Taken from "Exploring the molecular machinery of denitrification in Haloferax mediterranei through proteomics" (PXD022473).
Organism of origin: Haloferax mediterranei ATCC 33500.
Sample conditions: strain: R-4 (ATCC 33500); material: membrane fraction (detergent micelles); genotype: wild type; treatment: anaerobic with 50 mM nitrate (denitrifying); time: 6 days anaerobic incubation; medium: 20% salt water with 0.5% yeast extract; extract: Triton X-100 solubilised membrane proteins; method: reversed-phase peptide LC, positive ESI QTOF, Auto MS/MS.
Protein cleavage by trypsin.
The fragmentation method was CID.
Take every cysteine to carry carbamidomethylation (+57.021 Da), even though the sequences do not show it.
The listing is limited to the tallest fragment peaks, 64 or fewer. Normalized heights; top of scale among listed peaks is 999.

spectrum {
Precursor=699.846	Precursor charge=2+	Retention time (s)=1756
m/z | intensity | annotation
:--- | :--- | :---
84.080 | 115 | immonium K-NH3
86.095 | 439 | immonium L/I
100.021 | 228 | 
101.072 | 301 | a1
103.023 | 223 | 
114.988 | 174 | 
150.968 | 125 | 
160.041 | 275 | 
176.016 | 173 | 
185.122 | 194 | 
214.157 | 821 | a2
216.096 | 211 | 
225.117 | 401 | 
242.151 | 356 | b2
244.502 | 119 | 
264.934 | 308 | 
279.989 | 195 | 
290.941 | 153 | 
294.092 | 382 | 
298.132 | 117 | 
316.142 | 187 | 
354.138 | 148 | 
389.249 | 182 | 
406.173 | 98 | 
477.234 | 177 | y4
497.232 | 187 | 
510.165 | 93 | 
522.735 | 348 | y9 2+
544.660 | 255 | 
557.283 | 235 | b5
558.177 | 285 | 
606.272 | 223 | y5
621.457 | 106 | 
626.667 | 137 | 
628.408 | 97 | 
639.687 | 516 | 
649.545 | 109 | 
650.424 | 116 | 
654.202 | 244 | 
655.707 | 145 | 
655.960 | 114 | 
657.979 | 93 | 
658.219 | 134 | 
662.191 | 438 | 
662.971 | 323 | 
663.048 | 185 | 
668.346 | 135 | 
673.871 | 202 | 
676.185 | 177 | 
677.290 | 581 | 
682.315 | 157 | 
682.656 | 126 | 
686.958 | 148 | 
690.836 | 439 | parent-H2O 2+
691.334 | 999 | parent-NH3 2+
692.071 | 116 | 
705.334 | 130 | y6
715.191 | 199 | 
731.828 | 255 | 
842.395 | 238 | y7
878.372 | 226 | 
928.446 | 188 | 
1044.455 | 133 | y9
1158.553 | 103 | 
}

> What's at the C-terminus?
K, lysine.

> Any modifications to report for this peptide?
Yes, the peptide bears deamidation on N4.

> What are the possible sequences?
QLIN[+0.9840]SHVEDNTK
Confidence in the match: 0.95

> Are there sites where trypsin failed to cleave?
There are none.

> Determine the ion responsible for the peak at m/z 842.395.
The peak at m/z 842.395 belongs to y7, i.e. the last 7 residues (HVEDNTK), charge 1+.

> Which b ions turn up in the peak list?
b2 and b5.

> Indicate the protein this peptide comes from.
CBS domain-containing protein (cbs, I3R769), residues 51 to 62.